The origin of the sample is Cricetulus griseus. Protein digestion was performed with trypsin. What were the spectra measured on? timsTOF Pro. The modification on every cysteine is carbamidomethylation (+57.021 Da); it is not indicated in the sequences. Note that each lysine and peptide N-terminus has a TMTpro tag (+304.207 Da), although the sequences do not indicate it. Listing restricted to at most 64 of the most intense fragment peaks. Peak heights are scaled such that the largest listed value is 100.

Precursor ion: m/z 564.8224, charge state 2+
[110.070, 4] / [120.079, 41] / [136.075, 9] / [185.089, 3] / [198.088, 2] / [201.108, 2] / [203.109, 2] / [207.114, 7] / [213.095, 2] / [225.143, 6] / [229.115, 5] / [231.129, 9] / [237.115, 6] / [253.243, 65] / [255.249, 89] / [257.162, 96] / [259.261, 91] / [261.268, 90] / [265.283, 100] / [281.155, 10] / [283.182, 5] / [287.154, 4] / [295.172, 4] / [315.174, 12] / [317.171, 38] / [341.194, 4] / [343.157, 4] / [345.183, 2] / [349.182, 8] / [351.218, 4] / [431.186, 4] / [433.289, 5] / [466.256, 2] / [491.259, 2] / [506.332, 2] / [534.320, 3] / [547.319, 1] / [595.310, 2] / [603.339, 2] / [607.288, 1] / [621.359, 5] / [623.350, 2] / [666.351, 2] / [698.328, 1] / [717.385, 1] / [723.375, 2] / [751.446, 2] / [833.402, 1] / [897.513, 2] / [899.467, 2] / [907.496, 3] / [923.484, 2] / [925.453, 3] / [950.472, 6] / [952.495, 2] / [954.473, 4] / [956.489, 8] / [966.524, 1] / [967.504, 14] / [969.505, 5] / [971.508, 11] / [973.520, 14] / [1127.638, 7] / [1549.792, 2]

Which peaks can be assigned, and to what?
y5+ (595.310), y6+ +A (666.351), y7+ +G (723.375), b3+ +TGA (534.320), b4+ +S (621.359), y2-NH3+ (257.162), y4-NH3+ (491.259), b4-H2O+ (603.339), a3+ (506.332), immonium F (120.079)

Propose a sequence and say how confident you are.
TGASFSVR
Chance of being right: 0.98

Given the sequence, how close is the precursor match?
The calculated value is m/z 564.8203, and the resulting error is +3.8 ppm.

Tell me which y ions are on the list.
y5, y6 and y7.

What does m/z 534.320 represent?
Identity of m/z 534.320: b3+ - the first 3 residues (TGA), charge 1+.

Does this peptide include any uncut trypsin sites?
There are none.